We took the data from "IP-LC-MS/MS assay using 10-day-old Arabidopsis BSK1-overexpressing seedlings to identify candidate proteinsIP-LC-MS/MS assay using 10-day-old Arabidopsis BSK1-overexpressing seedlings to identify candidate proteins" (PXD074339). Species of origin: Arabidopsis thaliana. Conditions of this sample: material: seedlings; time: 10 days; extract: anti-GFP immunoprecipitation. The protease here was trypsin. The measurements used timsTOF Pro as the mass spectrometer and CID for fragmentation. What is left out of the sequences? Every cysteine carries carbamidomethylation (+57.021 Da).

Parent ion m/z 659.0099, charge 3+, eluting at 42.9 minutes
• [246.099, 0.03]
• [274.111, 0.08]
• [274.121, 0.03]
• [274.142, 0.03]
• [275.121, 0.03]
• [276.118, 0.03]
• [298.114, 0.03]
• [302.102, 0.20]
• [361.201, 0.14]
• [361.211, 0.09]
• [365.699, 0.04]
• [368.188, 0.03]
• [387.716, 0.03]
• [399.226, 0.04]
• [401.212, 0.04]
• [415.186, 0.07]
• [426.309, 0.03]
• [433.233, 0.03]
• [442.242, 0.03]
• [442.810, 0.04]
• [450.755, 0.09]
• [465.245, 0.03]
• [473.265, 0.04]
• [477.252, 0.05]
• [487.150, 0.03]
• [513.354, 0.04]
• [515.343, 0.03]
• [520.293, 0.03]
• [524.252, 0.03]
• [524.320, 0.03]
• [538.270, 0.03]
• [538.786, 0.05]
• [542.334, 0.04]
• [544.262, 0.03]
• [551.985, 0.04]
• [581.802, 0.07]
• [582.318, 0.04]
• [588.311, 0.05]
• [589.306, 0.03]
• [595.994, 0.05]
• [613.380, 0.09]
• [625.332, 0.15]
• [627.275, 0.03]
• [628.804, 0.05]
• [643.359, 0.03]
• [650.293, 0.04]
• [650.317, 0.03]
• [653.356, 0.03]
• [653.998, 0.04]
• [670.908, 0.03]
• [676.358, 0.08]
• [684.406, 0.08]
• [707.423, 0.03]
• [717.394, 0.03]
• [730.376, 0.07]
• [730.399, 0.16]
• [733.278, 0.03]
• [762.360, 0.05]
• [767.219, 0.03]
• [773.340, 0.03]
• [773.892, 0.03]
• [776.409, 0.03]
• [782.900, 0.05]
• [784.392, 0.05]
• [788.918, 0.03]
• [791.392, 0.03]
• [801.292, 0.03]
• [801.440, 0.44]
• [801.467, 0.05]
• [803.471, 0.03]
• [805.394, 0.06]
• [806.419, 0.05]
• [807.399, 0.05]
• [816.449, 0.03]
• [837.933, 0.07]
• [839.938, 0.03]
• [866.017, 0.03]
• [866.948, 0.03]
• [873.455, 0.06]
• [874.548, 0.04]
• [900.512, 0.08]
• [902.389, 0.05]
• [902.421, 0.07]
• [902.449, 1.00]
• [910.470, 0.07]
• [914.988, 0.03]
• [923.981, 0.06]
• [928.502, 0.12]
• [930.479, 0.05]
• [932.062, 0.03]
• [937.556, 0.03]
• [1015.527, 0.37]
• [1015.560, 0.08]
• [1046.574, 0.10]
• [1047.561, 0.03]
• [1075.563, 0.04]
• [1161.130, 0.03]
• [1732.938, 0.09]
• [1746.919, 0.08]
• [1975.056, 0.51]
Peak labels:
mz,ion
801.44,y7
625.33,y5-H2O
450.76,y8++
613.38,b6
684.41,b7
900.51,y8
581.80,y10++
730.38,y6
837.93,y15++
910.47,b9-H2O
873.46,y16++
923.98,y17++
784.39,y7-NH3
365.70,y6++
542.33,b5
1075.56,b10
401.21,y7++
442.24,y8-NH3++
643.36,y5
914.99,b17++
653.36,precursor-NH3+++
1047.56,y9
524.32,b5-H2O
538.27,b10++
Hits:
1. KTAIQAAEDFVASENRPK 99%
PTMs: none; Theoretical neutral mass: 1974.0171 Da; Mass error: -4.6 ppm; Share of listed intensity explained: 24%; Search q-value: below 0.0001; Neutral mass: 1974.008 Da; Order taken from the database: I4-Q5, E14-P17